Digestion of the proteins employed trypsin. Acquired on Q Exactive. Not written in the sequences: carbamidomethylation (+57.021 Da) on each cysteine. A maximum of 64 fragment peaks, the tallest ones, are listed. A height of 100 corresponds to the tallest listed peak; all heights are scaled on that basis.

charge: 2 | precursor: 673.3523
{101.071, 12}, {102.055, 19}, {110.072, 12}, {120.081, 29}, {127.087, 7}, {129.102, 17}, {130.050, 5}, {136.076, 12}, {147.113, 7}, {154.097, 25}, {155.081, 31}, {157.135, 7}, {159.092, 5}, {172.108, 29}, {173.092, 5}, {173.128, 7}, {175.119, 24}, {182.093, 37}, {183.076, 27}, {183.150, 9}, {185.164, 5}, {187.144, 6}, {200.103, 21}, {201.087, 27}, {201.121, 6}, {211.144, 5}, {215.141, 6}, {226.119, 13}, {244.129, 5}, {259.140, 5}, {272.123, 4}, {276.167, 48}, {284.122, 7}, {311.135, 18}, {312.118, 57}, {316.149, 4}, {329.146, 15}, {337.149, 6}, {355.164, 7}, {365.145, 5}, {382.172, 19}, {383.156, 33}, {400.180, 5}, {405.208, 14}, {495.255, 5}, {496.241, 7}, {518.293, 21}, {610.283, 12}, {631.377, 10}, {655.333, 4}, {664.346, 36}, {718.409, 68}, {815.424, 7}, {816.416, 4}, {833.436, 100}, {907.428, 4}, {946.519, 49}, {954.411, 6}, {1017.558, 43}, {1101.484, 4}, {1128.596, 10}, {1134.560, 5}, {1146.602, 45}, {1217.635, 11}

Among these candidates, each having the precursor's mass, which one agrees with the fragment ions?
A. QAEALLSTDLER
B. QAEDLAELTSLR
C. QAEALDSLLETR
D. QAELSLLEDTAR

Which one? C, QAEALDSLLETR.

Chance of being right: 99%
Explained peaks: 175.119 -> y1; 276.167 -> y2; 405.208 -> y3; 518.293 -> y4; 631.377 -> y5; 718.409 -> y6; 833.436 -> y7; 946.519 -> y8; 1017.558 -> y9; 1146.602 -> y10; 1217.635 -> y11; 200.103 -> b2; 329.146 -> b3; 400.180 -> b4; 259.140 -> y2-NH3; 815.424 -> y7-H2O; 816.416 -> y7-NH3; 1128.596 -> y10-H2O; 182.093 -> b2-H2O; 183.076 -> b2-NH3; 311.135 -> b3-H2O; 312.118 -> b3-NH3; 382.172 -> b4-H2O; 383.156 -> b4-NH3; 495.255 -> b5-H2O; 496.241 -> b5-NH3; 610.283 -> b6-H2O; 101.071 -> a1; 172.108 -> a2; 664.346 -> p-H2O^2+; 173.092 -> internal AE-CO; 173.128 -> internal SL-CO; 201.087 -> internal AE; 201.121 -> internal SL; 272.123 -> internal AEA; 316.149 -> internal LDS; 102.055 -> imm. E